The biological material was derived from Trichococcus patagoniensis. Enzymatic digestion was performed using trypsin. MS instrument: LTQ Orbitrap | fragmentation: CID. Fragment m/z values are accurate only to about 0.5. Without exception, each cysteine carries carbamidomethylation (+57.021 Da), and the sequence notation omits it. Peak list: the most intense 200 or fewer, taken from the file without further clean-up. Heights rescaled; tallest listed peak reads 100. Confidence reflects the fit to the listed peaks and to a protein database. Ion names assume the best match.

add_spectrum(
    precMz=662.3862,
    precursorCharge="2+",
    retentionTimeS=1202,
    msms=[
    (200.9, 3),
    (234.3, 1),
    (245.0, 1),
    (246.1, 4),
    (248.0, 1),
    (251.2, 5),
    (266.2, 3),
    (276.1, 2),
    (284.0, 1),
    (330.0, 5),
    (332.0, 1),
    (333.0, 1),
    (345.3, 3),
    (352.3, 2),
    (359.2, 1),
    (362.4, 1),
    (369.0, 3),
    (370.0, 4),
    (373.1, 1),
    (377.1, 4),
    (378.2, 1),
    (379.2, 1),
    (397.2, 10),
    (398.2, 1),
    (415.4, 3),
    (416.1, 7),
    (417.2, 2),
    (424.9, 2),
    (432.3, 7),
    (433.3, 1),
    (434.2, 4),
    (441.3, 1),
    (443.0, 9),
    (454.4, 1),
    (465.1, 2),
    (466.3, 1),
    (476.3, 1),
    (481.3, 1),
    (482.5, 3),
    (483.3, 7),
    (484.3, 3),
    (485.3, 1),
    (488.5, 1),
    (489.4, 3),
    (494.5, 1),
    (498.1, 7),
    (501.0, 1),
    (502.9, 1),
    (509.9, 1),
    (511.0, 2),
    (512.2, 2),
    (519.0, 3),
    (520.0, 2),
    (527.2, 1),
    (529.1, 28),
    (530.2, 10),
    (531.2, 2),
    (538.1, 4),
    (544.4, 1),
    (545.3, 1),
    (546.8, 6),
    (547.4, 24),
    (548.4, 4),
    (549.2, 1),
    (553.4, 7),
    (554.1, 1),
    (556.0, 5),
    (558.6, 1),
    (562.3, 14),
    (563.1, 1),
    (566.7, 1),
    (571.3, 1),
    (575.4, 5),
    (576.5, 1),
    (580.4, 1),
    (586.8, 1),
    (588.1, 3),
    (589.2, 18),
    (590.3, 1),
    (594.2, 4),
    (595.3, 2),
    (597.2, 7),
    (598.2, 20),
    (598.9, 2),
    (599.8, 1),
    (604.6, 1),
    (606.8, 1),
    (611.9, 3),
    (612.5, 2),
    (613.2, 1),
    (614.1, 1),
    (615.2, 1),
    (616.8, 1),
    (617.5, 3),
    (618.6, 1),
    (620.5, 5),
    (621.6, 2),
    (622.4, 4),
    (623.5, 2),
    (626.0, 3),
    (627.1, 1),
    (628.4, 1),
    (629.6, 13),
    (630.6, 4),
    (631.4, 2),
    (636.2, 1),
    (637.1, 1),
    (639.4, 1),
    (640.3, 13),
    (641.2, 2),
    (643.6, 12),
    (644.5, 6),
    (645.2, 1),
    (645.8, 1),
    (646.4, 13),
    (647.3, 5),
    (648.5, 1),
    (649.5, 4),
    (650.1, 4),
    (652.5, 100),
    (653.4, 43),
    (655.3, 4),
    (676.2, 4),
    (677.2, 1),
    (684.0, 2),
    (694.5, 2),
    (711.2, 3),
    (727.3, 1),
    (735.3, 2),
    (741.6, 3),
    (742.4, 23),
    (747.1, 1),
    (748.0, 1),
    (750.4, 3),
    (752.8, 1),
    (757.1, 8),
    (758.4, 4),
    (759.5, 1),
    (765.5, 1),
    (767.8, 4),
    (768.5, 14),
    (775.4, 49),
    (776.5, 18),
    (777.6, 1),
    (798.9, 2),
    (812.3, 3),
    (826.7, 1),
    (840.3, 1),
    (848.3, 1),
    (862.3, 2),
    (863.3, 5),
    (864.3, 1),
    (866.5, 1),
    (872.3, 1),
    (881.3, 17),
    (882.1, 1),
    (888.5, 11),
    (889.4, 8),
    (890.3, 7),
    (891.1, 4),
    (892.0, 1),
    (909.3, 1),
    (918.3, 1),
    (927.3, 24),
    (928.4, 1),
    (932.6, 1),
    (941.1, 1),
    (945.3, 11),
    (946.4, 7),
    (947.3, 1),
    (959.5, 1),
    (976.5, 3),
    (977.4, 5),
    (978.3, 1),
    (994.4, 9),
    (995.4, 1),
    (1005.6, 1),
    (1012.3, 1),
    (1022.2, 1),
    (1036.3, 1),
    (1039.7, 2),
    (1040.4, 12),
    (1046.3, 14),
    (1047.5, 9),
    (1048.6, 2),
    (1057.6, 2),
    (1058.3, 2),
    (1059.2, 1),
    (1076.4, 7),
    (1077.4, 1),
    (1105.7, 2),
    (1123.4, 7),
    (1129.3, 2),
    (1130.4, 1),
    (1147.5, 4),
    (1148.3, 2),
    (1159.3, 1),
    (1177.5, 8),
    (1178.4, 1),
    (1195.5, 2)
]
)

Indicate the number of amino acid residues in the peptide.
Residue count: 11.

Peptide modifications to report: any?
No, there is none to report.

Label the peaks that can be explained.
y3 +LHK 397.2
y4 +D 512.2
y5 +Q 640.3
y6 +K 768.5
y7 +L 881.3
y8 +I 994.4
y9++ +E 562.3
b2 +TV 200.9
b3 +E 330.0
b4 +I 443.0
b7 +LKQ 812.3
b8 +D 927.3
b9 +L 1040.4
b10 +H 1177.5
b10++ 589.2
y6-H2O 750.4
y7-H2O 863.3
y8-NH3 977.4
b5-H2O 538.1
y3 isotope 398.2
y5 isotope 641.2
y7-H2O isotope 864.3
b8 isotope 928.4
y8-NH3 isotope 978.3
y8 isotope 995.4
b10 isotope 1178.4

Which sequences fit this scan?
{"TVEILKQDLHK": "near certain, 99%"}

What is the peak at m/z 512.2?
m/z 512.2 is identified as y4, representing the last 4 residues (DLHK), charge 1+.

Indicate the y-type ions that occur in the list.
y3, y4, y5, y6, y7, y8 and y9.

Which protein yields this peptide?
ATP synthase subunit alpha (atpA, A0A2T5IN56), residues 416 to 426.